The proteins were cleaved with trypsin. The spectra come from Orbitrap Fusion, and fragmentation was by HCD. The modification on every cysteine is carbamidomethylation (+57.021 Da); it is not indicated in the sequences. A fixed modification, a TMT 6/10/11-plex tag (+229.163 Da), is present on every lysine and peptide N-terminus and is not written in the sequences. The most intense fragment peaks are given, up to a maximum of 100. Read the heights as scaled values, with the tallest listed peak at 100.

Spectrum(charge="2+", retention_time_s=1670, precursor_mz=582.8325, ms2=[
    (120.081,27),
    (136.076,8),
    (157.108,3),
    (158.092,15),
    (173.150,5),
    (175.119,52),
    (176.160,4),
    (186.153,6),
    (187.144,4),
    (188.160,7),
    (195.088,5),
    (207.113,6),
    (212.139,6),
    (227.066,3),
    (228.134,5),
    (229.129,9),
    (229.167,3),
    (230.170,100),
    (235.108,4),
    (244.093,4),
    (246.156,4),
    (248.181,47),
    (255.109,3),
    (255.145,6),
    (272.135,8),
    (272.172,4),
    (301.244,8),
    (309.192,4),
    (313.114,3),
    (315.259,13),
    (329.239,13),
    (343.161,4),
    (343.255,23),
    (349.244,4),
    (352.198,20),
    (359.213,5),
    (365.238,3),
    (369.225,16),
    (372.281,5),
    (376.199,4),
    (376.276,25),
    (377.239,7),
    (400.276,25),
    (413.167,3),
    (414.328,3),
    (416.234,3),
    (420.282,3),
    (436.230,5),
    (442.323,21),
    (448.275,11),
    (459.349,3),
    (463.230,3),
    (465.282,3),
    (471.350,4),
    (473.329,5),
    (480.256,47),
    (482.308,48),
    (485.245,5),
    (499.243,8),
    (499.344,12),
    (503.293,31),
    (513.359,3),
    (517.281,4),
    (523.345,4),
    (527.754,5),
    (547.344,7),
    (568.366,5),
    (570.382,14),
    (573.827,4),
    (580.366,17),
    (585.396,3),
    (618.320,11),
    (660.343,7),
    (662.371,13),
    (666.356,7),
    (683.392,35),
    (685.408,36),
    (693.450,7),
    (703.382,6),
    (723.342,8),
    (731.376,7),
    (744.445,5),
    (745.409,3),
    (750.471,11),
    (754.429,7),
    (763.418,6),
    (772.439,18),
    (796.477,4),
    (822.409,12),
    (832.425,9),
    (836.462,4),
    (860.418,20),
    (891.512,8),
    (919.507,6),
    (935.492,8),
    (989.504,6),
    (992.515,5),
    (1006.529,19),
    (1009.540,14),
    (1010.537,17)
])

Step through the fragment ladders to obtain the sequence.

The 2+ precursor ion, m/z 582.8325, has neutral mass 1163.650 Da.

y series, read from the C-terminus, beginning at water plus a proton (19.018):
y1 175.119: +156.101 = R
y2 246.156: +71.037 = A
y4 480.256: +234.100 = a gap (could be A + Y, or F + S, or H + P, in either order)
y6 723.342: +243.086 = a gap (could be D + Q, or E + N, or G + W, in either order)
y7 822.409: +99.067 = V
Delta mass, final y ion to intact peptide (MH+): 342.25 = L/I with the terminal +229.16

b series (read from the N-terminus; start 1.007, a proton):
b1 343.255: +342.248 = L/I with the terminal +229.16
b2 442.323: +99.068 = V
b3 570.382: +128.059 = Q
b4 685.408: +115.026 = D
b5 772.439: +87.031 = S
b6 919.507: +147.068 = F
Gap between the last b ion and the whole peptide (MH+, less water): 227.14 = a gap (could be A + R, or L/I + N, or Q + V, in either order)

Answer: the peptide is LVQDSFAR, with calculated mass 1163.650 Da. These steps cannot tell L from I.

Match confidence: 99%
What each peak is: 120.081 [F immonium], 157.108 [y1-H2O], 158.092 [y1-NH3], 175.119 [y1], 229.129 [y2-NH3], 230.170 [intact tag], 246.156 [y2], 315.259 [a1], 343.161 [int. VQD], 343.255 [b1], 376.199 [y3-NH3], 414.328 [a2], 442.323 [b2], 463.230 [y4-NH3], 480.256 [y4], 570.382 [b3], 573.827 [prec-H2O^2+], 685.408 [b4], 723.342 [y6], 744.445 [a5], 754.429 [b5-H2O], 772.439 [b5], 822.409 [y7], 891.512 [a6], 919.507 [b6]